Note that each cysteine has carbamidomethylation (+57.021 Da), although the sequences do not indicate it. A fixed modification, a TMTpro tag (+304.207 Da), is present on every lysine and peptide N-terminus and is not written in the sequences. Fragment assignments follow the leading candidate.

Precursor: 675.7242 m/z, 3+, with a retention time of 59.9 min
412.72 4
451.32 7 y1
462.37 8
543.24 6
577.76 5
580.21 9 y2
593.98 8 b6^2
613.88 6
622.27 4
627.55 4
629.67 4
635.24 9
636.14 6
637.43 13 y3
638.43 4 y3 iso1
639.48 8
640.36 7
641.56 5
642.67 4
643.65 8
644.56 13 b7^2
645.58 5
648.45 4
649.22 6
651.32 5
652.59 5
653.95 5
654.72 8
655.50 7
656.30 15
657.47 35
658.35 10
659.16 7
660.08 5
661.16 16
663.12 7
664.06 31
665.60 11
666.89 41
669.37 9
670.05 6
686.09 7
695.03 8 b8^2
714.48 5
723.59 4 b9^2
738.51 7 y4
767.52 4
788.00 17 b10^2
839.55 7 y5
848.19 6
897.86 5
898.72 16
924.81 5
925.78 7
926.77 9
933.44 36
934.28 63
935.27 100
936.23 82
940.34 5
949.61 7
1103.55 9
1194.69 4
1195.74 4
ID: KSSSSTTTGEK (probable, 90%)
Modifications: only the fixed ones | Formula: C67[13C]21H152N16[15N]6O30 | Theoretical neutral mass: 2024.1571 Da | Precursor error: -3.1 ppm | Explained intensity: 12% | Cleavages seen: 5 of 10 | Observed mass: 2024.151 Da | Stretches of unproven order: K1-T6

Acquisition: The specimen is from Homo sapiens. The sample: strain: HEK293A; material: cells; extract: streptavidin pulldown of biotinylated proteins; multiplexed conditions: Galphaq(Q209L)-TurboID, Galphaq(wild type)-TurboID, TurboID-CaaX control. Protease used: trypsin. Instrument = Orbitrap Fusion; fragmentation = CID. Fragment masses are of low resolution, good to about 0.5 m/z.